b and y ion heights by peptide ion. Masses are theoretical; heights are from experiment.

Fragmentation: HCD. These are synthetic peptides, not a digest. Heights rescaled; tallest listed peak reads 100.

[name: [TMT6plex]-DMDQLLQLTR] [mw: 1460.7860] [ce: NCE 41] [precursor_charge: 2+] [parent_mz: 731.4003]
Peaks
175.119|53% y1
276.167|11% y2
345.197|46% b1
389.251|10% y3
476.238|11% b2
517.309|8% y4
591.265|85% b3
630.393|11% y5
719.323|100% b4
743.477|8% y6
832.407|76% b5
871.536|55% y7
945.491|36% b6
986.563|9% y8
1073.550|14% b7
1117.603|35% y9

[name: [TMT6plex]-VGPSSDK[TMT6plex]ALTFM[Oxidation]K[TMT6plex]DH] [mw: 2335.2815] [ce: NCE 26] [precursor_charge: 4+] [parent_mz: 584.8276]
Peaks
156.077|50% y1
522.302|25% y9^3
600.853|50% b8^2
657.395|25% b9^2
689.402|25% b13^3
707.919|25% b10^2
727.745|100% b14^3

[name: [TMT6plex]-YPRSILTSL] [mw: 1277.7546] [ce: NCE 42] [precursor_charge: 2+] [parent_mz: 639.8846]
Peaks
132.102|32% y1
219.134|62% y2
320.182|8% y3
367.213|41% b4^2
393.234|100% b1
423.755|23% b5^2
480.297|20% b6^2
530.821|16% b7^2
574.337|16% b8^2
633.382|4% y6
646.387|4% b3
733.419|4% b4
789.483|3% y7
846.503|7% b5
886.536|35% y8
959.588|5% b6
1060.635|3% b7

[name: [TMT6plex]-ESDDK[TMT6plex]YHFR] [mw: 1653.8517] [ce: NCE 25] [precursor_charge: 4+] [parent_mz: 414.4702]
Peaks
175.119|42% y1
230.127|44% y3^2
311.658|27% y4^2
322.187|61% y2
327.194|96% y5^3
365.536|75% y6^3
403.879|14% y7^3
445.231|12% b7^3
446.245|7% b2
459.246|65% y3
490.287|17% y5^2
517.282|100% b5^2
561.272|29% b3
598.814|41% b6^2
622.310|23% y4
676.299|31% b4

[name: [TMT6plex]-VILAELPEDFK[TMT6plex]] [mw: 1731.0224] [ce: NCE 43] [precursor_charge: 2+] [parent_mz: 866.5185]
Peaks
329.239|100% b1
376.276|25% y1
442.323|68% b2
523.344|52% y2
555.407|42% b3
626.444|34% b4
638.371|12% y3
755.486|42% b5
767.414|3% y4
864.466|31% y5
868.570|7% b6
977.551|5% y6
1106.593|2% y7
1177.630|3% y8
1209.693|1% b9

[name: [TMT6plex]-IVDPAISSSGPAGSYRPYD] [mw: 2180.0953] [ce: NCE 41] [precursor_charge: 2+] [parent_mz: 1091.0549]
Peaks
297.108|6% y2
343.254|90% b1
394.161|16% y3
442.323|32% b2
550.262|4% y4
557.350|100% b3
654.402|4% b4
672.297|5% y13^2
713.325|3% y5
725.440|15% b5
800.357|2% y6
838.524|5% b6
857.379|3% y7
925.556|3% b7
1025.469|3% y9
1082.490|4% y10
1156.641|2% b10
1169.522|3% y11
1256.554|3% y12
1343.586|6% y13
1456.670|2% y14
1527.707|2% y15
1624.760|21% y16